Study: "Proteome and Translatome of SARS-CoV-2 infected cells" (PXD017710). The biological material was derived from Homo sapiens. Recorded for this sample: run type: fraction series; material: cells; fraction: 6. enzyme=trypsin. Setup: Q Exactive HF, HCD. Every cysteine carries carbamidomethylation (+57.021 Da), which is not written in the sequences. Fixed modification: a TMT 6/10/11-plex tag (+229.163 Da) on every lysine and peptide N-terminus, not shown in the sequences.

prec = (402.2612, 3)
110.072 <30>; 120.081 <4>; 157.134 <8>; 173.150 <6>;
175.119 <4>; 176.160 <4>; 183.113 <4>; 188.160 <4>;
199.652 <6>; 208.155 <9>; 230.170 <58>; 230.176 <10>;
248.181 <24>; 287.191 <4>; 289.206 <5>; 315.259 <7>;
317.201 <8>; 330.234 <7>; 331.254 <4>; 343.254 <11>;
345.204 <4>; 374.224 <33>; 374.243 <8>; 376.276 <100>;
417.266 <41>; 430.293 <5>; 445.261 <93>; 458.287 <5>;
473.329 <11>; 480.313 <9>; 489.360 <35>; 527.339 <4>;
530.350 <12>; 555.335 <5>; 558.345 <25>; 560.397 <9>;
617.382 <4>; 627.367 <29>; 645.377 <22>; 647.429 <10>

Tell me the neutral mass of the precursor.
Multiplying (m/z − 1.00728) by 3 gives a neutral mass of 1203.762 Da.

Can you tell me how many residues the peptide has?
The peptide has 8 residues.

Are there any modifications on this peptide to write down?
No, none.

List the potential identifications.
SGAISAIK
Confidence in the match: 99%
Could also be: none

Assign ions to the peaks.
whole tag	230.170
a1	289.206
b1	317.201
b2	374.224
y1	376.276
a3	417.266
b3	445.261
y2	489.360
a4	530.350
b4	558.345
y3	560.397
a5	617.382
b5-H2O	627.367
b5	645.377
y4	647.429

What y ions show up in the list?
y1, y2, y3 and y4.

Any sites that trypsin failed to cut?
Zero missed sites.

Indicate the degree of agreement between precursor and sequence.
The calculated m/z is 402.2604, so the error is +2.1 ppm.